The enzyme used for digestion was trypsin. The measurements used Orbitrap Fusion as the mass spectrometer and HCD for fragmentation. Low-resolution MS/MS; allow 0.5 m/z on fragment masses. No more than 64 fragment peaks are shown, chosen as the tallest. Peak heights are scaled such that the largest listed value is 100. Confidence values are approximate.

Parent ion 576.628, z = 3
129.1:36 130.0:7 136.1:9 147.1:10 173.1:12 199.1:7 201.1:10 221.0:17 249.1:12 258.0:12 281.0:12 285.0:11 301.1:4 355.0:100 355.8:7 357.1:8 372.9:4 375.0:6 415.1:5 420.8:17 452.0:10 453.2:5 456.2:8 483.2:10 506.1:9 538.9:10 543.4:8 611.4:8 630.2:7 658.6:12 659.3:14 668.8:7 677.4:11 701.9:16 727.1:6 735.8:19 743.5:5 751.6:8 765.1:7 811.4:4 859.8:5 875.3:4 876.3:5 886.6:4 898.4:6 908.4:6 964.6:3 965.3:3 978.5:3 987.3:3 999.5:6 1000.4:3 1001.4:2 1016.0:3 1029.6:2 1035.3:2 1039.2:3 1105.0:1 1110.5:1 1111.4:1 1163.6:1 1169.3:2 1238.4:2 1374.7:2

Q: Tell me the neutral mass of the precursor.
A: Result 1726.862 Da; calc: (m/z − 1.00728) × 3.

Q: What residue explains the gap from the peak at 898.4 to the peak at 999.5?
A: Measured gap 101.1 versus residue mass 101.0: a match to threonine (T).

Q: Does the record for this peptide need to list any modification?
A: None to report.

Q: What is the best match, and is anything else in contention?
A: QFVPEQTSSLQGAAHK (very high, 99%)

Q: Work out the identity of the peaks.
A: y3 355.0 | y1-H2O 129.1 | b2-H2O 258.0 | y13^2 677.4 | y13^3 452.0 | y1 147.1 | y5 483.2 | y6 611.4 | b3-H2O 357.1 | y3 M+1 355.8 | y9 898.4 | b3 375.0 | y10 999.5 | y14^2 727.1 | y8 811.4 | y10 M+1 1000.4